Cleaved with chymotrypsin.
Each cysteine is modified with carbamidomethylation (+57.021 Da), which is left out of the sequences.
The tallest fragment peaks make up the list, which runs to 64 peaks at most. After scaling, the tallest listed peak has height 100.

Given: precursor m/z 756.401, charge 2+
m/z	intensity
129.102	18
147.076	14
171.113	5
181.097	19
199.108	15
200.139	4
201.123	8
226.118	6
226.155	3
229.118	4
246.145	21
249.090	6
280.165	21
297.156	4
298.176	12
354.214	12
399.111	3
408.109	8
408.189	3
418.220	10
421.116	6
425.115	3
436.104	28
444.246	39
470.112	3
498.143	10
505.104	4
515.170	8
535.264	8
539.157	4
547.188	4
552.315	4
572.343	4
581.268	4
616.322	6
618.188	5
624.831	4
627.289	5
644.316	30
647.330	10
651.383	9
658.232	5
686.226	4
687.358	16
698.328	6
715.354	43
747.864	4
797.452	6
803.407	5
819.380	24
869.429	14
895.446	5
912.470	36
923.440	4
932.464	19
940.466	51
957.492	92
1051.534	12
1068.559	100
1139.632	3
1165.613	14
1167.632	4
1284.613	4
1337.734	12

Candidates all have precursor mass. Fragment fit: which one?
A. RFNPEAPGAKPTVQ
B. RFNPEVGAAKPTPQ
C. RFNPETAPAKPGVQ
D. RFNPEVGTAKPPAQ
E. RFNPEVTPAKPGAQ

RFNPEAPGAKPTVQ (A).

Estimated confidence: very high
Fragment matches: 147.076 -> y1, 246.145 -> y2, 444.246 -> y4, 572.343 -> y5, 797.452 -> y8, 418.220 -> b3, 644.316 -> b5, 715.354 -> b6, 869.429 -> b8, 940.466 -> b9, 1068.559 -> b10, 1165.613 -> b11, 229.118 -> y2-NH3, 627.289 -> b5-NH3, 698.328 -> b6-NH3, 923.440 -> b9-NH3, 1051.534 -> b10-NH3, 624.831 -> b12-H2O++, 616.322 -> a5, 687.358 -> a6, 912.470 -> a9, 171.113 -> int. PT-CO, 181.097 -> int. PT-H2O, 199.108 -> int. PT, 200.139 -> int. AK, 201.123 -> int. TV, 226.118 -> int. APG, 226.155 -> int. KP, 280.165 -> int. PTV-H2O, 297.156 -> int. APGA, 298.176 -> int. PTV, 354.214 -> int. PGAK, 552.315 -> int. PGAKPT